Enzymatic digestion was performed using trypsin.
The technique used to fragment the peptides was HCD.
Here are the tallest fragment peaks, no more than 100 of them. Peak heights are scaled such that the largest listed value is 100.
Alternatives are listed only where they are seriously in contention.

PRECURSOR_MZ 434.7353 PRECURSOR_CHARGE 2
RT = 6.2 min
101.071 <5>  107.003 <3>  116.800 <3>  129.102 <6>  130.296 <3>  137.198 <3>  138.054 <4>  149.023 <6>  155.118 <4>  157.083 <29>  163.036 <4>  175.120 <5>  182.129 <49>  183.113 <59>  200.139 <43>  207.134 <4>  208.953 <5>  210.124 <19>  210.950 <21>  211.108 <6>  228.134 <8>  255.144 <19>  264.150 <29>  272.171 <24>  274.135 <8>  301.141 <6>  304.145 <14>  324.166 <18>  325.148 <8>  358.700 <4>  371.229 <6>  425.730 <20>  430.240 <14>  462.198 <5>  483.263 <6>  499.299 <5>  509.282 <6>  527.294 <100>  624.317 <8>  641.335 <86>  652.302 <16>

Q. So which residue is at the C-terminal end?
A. R, arginine.

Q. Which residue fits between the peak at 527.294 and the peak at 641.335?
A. The residue matching the gap of 114.041 is asparagine (N), residue mass 114.043.

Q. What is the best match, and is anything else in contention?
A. QVNPGTPR 99%

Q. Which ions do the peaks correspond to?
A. a(1) (101.071); y(1) (175.120); a(2) (200.139); b(2)-18 (210.124); b(2)-17 (211.108); b(2) (228.134); y(2)-17 (255.144); y(5)^2 (264.150); y(2) (272.171); b(3)-18 (324.166); b(3)-17 (325.148); p-18^2 (425.730); y(4) (430.240); y(5)-18 (509.282); y(5) (527.294); y(6) (641.335)

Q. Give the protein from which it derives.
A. ABC-type transport system, permease Tn1549-like,CTn5-Orf35 (vexP3, Q187I7), residues 62 to 69.

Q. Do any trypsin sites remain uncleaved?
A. Count: 0.